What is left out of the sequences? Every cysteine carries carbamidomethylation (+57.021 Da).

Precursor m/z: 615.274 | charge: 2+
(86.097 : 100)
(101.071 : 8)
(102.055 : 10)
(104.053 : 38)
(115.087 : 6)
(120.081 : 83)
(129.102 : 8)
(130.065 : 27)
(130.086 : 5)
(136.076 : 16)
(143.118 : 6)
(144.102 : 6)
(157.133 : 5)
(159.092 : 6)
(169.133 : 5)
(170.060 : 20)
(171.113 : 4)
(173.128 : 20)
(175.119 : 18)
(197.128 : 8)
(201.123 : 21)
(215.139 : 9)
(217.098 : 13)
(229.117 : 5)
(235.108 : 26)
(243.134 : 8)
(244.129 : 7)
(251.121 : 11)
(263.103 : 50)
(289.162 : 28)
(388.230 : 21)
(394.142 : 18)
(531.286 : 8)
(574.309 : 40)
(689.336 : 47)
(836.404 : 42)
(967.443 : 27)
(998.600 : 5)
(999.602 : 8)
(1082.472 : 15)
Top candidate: FDMFDWVGGR - 99%
Modifications: none; Cleavages seen: 8 of 9; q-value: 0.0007; Precursor neutral mass: 1228.533 Da
Annotated peaks:
- y(1) +R, 175.119
- y(3) +GG, 289.162
- y(4) +V, 388.230
- y(5) +W, 574.309
- y(6) +D, 689.336
- y(7) +F, 836.404
- y(8) +M, 967.443
- y(9) +D, 1082.472
- b(2) +FD, 263.103
- b(3) +M, 394.142
- a(2), 235.108
- imm M, 104.053
- imm F, 120.081
- imm W, 159.092

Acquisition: Protease for the digest: trypsin. The instrument was Q Exactive, and the fragmentation method was HCD.